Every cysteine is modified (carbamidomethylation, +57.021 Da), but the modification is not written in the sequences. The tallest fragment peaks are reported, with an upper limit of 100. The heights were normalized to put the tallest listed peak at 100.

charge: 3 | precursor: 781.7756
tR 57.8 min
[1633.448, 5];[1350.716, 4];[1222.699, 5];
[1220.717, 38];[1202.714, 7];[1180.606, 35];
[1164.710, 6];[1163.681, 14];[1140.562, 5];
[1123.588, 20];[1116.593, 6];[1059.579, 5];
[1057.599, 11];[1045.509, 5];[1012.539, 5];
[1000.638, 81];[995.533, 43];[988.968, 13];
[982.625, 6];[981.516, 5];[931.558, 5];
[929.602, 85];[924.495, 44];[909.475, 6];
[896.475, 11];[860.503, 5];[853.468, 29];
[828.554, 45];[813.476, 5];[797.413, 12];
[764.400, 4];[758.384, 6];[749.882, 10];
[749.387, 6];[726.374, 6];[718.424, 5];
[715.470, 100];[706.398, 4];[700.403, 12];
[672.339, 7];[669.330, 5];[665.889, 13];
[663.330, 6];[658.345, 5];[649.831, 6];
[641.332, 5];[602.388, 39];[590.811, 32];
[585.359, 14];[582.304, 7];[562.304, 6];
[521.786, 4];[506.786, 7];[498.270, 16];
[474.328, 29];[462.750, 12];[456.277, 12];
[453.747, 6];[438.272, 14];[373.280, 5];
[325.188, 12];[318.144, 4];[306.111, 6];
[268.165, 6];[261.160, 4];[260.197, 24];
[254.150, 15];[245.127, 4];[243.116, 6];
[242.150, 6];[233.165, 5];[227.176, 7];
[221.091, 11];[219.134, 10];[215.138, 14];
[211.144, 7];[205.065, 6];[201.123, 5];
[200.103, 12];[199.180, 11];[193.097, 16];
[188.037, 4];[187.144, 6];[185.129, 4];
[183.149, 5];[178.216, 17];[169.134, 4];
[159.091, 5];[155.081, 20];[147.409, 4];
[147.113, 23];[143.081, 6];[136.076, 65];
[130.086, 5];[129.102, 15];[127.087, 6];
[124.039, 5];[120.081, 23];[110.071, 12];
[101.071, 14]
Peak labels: imm. Q = 101.071, imm. H = 110.071, y(1)-H2O = 129.102, y(1)-NH3 = 130.086, imm. Y = 136.076, int AA = 143.081, y(1) = 147.113, int LA = 185.129, y(3)++ = 187.144, int GY-CO = 193.097, int LL-CO = 199.180, int AQ = 200.103, b(2) = 205.065, int TL = 215.138, int GY = 221.091, int LL = 227.176, int IQ = 242.150, y(2) = 260.197, b(3) = 306.111, y(3) = 373.280, b(9)-H2O++ = 453.747, int TLIQ = 456.277, b(9)++ = 462.750, y(4) = 474.328, b(10)++ = 498.270, b(11)++ = 562.304, b(12)-NH3++ = 582.304, y(5)-NH3 = 585.359, b(12)++ = 590.811, y(5) = 602.388, b(13)-H2O++ = 663.330, y(12)-H2O++ = 665.889, b(6) = 669.330, b(13)++ = 672.339, y(6) = 715.470, b(7)-CH4SO = 718.424, b(15)-H2O++ = 749.387, b(15)-NH3++ = 749.882, b(15)++ = 758.384, b(7)-H2O = 764.400, y(7) = 828.554, b(8) = 853.468, b(9)-CH4SO = 860.503, b(9) = 924.495, y(8) = 929.602, y(9)-H2O = 982.625, b(10) = 995.533, y(9) = 1000.638, b(11)-CH4SO = 1059.579, b(11) = 1123.588, b(12) = 1180.606, y(11)-H2O = 1202.714, y(11) = 1220.717, b(14)-CH4SO = 1350.716
Plausible peptides:
1. GM[Oxidation]TLLHLAAAQGYATLIQTLIK	0.99
Elemental formula: C106H179N27O30S
Calculated mass: 2342.3032 Da
Residues the ladder does not order: G1-M2, L4-H6, L7-A8

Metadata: Experimental condition: run type: standard; material: synthetic tryptic peptide pool. Fragmentation by HCD; spectra measured on Orbitrap Fusion ETD. The peptides are synthetic standards.